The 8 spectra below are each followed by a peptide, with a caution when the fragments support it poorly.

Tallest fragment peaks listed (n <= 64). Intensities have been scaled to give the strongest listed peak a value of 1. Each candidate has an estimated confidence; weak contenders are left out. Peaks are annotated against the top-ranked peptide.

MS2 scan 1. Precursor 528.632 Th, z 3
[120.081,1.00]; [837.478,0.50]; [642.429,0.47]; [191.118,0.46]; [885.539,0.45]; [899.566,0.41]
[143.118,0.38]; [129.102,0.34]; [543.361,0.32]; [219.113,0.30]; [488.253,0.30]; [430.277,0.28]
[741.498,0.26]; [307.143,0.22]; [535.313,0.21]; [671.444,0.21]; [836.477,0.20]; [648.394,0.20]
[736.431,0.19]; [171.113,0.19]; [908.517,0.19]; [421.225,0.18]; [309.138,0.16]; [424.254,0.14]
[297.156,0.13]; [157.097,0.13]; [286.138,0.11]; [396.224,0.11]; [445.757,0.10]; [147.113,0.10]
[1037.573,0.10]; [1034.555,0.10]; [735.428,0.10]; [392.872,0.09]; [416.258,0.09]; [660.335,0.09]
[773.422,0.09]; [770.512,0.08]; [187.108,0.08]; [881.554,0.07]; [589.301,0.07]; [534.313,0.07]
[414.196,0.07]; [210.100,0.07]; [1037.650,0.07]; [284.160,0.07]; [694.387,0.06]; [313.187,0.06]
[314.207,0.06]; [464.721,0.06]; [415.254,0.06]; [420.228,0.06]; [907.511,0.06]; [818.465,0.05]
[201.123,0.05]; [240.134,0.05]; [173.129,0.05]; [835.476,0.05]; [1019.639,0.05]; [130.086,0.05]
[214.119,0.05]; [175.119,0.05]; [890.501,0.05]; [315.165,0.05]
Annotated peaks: 147.113 is y1 +K; 488.253 is y4 +PPM[+15.9949]; 589.301 is y5 +T; 660.335 is y6 +A; 773.422 is y7 +I; 129.102 is y1-H2O; 130.086 is y1-NH3; 424.254 is y4-CH4SO; 694.387 is b7-H2O
Possible sequences: {"QLLNAATVIATPPM[+15.9949]K": "highly likely, 90%"}

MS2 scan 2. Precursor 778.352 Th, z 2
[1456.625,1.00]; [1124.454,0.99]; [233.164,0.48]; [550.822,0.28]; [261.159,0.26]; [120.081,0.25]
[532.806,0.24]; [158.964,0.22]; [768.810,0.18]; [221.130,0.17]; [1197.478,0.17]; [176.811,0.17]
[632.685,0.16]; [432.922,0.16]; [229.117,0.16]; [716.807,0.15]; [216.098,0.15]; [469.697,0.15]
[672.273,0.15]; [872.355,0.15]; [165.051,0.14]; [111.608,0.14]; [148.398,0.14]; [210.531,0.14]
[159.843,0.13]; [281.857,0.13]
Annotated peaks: 672.273 is y12++; 1456.625 is y13 +L
Possible sequences: {"VLDGNVSEVSM[+15.9949]M[+15.9949]DK": "about even, 60%"}

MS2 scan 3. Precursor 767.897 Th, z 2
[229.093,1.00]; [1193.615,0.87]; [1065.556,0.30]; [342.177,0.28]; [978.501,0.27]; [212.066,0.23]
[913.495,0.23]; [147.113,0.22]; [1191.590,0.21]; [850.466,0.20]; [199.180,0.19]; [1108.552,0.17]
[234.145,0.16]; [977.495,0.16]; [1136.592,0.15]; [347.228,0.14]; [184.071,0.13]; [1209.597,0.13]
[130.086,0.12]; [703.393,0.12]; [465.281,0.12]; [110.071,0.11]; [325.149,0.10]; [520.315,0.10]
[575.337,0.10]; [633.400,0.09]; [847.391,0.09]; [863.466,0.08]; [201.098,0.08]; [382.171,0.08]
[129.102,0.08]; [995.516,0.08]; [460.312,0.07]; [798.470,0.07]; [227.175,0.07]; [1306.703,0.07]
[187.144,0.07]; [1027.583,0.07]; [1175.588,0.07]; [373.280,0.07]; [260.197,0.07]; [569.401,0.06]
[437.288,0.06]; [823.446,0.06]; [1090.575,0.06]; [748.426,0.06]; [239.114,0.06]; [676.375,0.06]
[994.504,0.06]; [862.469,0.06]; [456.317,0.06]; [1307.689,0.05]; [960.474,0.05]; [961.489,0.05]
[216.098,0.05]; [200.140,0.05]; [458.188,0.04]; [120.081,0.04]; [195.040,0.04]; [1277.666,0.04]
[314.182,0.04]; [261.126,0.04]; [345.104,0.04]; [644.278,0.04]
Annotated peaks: 147.113 is y1 +K; 234.145 is y2 +S; 347.228 is y3 +L; 460.312 is y4 +I; 575.337 is y5 +D; 703.393 is y6 +Q; 850.466 is y7 +F; 1065.556 is y9 +SQ; 1136.592 is y10 +A; 1193.615 is y11 +G; 1306.703 is y12 +I; 229.093 is b2 +NN; 342.177 is b3 +I; 129.102 is y1-H2O; 130.086 is y1-NH3; 961.489 is y8-NH3; 212.066 is b2-NH3; 325.149 is b3-NH3; 382.171 is b4-NH3; 201.098 is a2; 314.182 is a3; 199.180 is int. IL-CO; 216.098 is int. SQ; 227.175 is int. IL; 120.081 is Imm-F
Possible sequences: {"NNIGASQFQDILSK": "almost certain, 99%"}

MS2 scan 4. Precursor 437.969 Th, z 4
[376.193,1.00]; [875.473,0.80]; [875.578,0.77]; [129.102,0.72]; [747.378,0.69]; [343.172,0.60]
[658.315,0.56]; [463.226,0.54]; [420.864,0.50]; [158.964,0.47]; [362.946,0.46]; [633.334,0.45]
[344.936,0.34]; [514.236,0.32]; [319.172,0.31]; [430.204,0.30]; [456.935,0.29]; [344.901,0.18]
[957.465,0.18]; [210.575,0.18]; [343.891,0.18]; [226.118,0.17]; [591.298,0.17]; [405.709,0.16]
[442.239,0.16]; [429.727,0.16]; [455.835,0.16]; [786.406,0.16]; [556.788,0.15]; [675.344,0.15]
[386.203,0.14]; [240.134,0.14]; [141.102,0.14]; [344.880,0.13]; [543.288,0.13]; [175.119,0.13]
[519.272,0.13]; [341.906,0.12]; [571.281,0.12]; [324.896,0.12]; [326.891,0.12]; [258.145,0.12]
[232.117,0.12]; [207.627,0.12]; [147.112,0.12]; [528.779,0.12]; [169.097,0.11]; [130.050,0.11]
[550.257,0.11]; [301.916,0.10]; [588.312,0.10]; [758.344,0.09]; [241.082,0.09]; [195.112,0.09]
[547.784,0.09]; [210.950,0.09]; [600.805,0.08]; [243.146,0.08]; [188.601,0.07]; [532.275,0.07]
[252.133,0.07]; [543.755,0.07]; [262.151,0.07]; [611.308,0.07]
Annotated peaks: 175.119 is y1 +R; 262.151 is y2 +S; 319.172 is y3 +G; 376.193 is y4 +G; 188.601 is y4++; 463.226 is y5 +S; 232.117 is y5++; 550.257 is y6 +S; 430.204 is b4; 543.288 is b5 +L; 658.315 is b6 +D; 786.406 is b7 +K; 442.239 is b8++ +P; 556.788 is b11++ +ATG; 519.272 is b10-H2O++; 547.784 is b11-H2O++; 591.298 is b12-H2O++; 343.172 is int. RAD
Possible sequences: {"SRADLDKPATGSSSGGSR": "almost certain, 99%"}

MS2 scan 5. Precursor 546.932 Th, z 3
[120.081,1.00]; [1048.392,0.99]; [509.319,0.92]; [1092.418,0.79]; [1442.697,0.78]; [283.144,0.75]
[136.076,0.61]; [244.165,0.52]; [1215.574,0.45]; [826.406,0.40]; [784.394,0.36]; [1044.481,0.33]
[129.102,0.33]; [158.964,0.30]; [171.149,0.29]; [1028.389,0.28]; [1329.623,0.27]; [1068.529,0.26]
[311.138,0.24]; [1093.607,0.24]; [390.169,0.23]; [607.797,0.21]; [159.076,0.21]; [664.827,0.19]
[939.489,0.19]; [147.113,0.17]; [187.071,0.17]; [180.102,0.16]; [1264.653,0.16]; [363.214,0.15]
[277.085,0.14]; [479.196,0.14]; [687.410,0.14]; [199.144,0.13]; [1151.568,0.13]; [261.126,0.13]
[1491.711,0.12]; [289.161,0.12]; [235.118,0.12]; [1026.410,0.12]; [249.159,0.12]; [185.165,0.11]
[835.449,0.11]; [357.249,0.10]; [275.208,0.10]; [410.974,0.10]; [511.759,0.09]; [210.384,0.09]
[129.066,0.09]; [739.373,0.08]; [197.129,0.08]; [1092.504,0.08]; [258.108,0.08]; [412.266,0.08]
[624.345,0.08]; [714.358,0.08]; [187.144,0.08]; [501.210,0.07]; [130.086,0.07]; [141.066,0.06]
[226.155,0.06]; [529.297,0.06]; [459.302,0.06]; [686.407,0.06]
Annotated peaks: 147.113 is y1 +K; 275.208 is y2 +K; 412.266 is y3 +H; 509.319 is y4 +P; 624.345 is y5 +D; 739.373 is y6 +D; 826.406 is y7 +S; 939.489 is y8 +L; 1068.529 is y9 +E; 1215.574 is y10 +M[+15.9949]; 664.827 is y11++ +I; 1491.711 is y12 +Y; 311.138 is b2 +FY; 129.102 is y1-H2O; 130.086 is y1-NH3; 1151.568 is y10-CH4SO; 1264.653 is y11-CH4SO; 283.144 is a2; 363.214 is int. PHK; 390.169 is int. IM[+15.9949]E; 120.081 is Imm-F; 136.076 is Imm-Y
Possible sequences: {"FYIM[+15.9949]ELSDDPHKK": "almost certain, 99%"}

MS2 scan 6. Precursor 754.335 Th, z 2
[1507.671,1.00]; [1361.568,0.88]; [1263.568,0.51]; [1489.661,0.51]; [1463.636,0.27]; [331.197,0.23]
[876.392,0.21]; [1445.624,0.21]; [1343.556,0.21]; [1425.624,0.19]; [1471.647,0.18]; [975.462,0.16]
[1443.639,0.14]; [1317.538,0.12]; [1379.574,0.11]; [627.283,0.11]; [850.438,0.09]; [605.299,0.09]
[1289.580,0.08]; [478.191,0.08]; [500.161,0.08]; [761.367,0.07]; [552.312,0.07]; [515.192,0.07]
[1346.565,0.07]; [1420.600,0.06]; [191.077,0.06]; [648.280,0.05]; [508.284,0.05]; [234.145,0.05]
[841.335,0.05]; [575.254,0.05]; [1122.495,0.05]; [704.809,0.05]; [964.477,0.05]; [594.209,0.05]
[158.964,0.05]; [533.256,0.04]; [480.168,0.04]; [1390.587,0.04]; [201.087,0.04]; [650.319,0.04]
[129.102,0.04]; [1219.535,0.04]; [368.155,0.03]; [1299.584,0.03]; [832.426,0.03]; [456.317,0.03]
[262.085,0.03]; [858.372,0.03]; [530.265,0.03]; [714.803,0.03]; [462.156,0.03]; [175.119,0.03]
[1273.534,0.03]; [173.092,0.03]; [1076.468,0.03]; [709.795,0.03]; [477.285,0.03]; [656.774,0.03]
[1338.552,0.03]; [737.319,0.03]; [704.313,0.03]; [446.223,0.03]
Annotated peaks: 234.145 is y2 +SK; 331.197 is y3 +P; 446.223 is y4 +D; 533.256 is y5 +S; 648.280 is y6 +D; 761.367 is y7 +L; 876.392 is y8 +D; 975.462 is y9 +V; 1122.495 is y10 +M[+15.9949]; 201.087 is b2 +EA; 129.102 is y1-H2O; 368.155 is b4-H2O; 515.192 is b5-H2O; 173.092 is a2
Possible sequences: {"EAANM[+15.9949]VDLDSDPSK": "almost certain, 99%"}

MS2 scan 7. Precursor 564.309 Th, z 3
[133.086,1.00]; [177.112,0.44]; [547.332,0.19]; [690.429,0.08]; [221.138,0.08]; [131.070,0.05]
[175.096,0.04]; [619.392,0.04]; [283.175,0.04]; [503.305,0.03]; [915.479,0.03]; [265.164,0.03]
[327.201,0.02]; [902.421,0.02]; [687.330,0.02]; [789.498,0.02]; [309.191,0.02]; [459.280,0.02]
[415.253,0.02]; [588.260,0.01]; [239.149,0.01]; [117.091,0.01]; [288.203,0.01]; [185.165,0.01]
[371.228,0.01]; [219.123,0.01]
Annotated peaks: 288.203 is y2 +LR; 619.392 is y5 +AFL; 690.429 is y6 +A; 789.498 is y7 +V; 459.280 is y8++ +Q; 588.260 is b6; 687.330 is b7 +V; 902.421 is b9 +SQ
Possible sequences: {"ASDKDAVSQVAAFLLR": "highly likely, 90%"}

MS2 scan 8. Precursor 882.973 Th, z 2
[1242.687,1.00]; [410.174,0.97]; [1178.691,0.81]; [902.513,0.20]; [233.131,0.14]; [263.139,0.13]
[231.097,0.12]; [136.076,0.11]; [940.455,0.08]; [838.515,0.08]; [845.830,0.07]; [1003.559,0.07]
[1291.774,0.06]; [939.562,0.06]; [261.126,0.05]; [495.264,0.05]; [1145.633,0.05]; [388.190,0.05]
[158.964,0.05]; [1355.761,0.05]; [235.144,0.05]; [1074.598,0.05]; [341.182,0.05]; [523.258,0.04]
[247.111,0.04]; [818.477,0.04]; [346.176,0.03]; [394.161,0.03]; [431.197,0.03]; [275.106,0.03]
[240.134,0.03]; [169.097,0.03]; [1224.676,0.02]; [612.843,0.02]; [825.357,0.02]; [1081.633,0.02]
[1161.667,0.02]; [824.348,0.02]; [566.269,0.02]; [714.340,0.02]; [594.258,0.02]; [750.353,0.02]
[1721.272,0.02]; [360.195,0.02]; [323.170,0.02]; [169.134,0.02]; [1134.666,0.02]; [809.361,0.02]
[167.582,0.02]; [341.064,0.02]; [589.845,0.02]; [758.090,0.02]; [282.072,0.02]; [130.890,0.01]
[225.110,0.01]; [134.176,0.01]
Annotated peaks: 902.513 is y8; 1003.559 is y9 +T; 1074.598 is y10 +A; 1145.633 is y11 +A; 1242.687 is y12 +P; 1355.761 is y13 +I; 263.139 is b2 +YV; 410.174 is b3 +M[+15.9949]; 523.258 is b4 +I; 838.515 is y8-CH4SO; 939.562 is y9-CH4SO; 1081.633 is y11-CH4SO; 1178.691 is y12-CH4SO; 1224.676 is y12-H2O; 612.843 is y12-H2O++; 1291.774 is y13-CH4SO; 346.176 is b3-CH4SO; 235.144 is a2; 495.264 is a4; 169.097 is int. PA; 233.131 is int. M[+15.9949]I-CO; 240.134 is int. PAA; 247.111 is int. VM[+15.9949]; 261.126 is int. M[+15.9949]I; 341.182 is int. PAAT; 360.195 is int. VM[+15.9949]I; 136.076 is Imm-Y
Possible sequences: {"YVM[+15.9949]IPAATPSLM[+15.9949]IGLR": "highly likely, 90%"}

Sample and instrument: Material from Nitrososphaera viennensis EN76 was analysed. Proteins were proteolysed with trypsin. Data acquired on Q Exactive HF. The peak lists were processed by MaxQuant, which moves fragments of known charge to their 1+ m/z.